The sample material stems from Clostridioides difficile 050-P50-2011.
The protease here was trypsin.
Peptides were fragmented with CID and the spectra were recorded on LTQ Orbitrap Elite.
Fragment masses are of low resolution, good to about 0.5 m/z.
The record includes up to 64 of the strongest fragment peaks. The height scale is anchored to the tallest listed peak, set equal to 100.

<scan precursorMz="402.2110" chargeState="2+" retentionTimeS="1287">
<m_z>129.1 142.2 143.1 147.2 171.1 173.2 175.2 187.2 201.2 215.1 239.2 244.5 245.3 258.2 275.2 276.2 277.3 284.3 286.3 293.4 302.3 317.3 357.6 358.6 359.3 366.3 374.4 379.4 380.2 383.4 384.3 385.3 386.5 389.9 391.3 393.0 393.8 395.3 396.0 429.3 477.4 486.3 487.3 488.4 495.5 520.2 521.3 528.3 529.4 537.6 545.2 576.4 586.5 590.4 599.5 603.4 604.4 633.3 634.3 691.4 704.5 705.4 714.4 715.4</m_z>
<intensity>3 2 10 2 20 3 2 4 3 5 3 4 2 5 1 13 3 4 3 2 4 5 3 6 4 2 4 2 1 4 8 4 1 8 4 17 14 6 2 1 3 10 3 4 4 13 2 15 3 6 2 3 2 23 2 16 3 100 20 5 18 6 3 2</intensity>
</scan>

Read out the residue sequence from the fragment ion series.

The 2+ precursor at m/z 402.2110 corresponds to a neutral mass of 802.407 Da.

With water plus a proton (19.018) as the starting point, the y ladder from the C-terminus reads:
y1 147.2: +128.2 = K/Q
y2 276.2: +129.0 = E
y3 391.3: +115.1 = D
y4 520.2: +128.9 = E
y5 633.3: +113.1 = L/I
y6 704.5: +71.2 = A
Delta (MH+ - last y): 98.9 = V

b-ion ladder, read starting at the N-terminus, from a single proton (1.007):
b2 171.1: +170.1 = maybe A + V, or G + L/I; order not shown
b3 284.3: +113.2 = L/I
b5 528.3: +244.0 = maybe D + E, or F + P, or L/I + M, or M(+15.99) + P; order not shown
The last b ion falls 257.1 short of MH+ minus water, which corresponds to maybe A + W, or E + K/Q, or R + T; order not shown

The peptide VALEDEK is the match, with a theoretical mass of 802.407 Da. Telling L from I or K from Q takes more than these masses.

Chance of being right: 0.99
Matched peaks: y1-H2O at 129.1; a2 at 143.1; y1 at 147.2; b2 at 171.1; y2-H2O at 258.2; y2 at 276.2; b3 at 284.3; y3 at 391.3; parent-H2O(2+) at 393.0; b4-H2O at 395.3; y4 at 520.2; y4 13C at 521.3; b5 at 528.3; b5 13C at 529.4; y5 at 633.3; y5 13C at 634.3; y6 at 704.5; y6 13C at 705.4